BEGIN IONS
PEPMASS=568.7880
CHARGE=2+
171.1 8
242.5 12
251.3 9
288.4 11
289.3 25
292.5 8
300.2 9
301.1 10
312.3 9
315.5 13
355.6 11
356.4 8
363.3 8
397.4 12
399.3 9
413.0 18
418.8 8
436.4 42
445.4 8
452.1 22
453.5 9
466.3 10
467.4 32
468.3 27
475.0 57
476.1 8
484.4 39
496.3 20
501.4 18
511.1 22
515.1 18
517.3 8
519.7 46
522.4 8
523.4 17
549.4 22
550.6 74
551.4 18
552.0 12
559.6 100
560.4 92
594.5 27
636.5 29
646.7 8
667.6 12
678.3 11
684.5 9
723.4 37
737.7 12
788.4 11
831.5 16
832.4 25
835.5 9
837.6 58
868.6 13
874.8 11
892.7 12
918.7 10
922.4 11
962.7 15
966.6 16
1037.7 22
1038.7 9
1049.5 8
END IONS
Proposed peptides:
1. VAENSSLFNR (almost certain)
Mods: none
Theoretical neutral mass: 1135.5622 Da
Mass error: -0.6 ppm
Share of listed intensity explained: 41%
Bonds covered: 9 of 9
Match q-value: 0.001
Precursor neutral mass: 1135.561 Da
Fragment matches: 171.1 = b2 | 289.3 = y2 | 300.2 = b3 | 436.4 = y3 | 475.0 = y8-H2O++ | 501.4 = b5 | 519.7 = y9++ | 549.4 = y4 | 559.6 = parent-H2O++ | 636.5 = y5 | 684.5 = b7-NH3 | 723.4 = y6 | 831.5 = b8-NH3 | 837.6 = y7 | 962.7 = b9 | 966.6 = y8 | 1037.7 = y9 | 1038.7 = y9 isotope

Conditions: Organisms in this study: Bathymodiolus thermophilus and Bathymodiolus azoricus. Sample conditions: material: gill tissue. Proteins were subjected to digestion with trypsin. Fragments were measured at unit resolution, so match them within 0.5 m/z.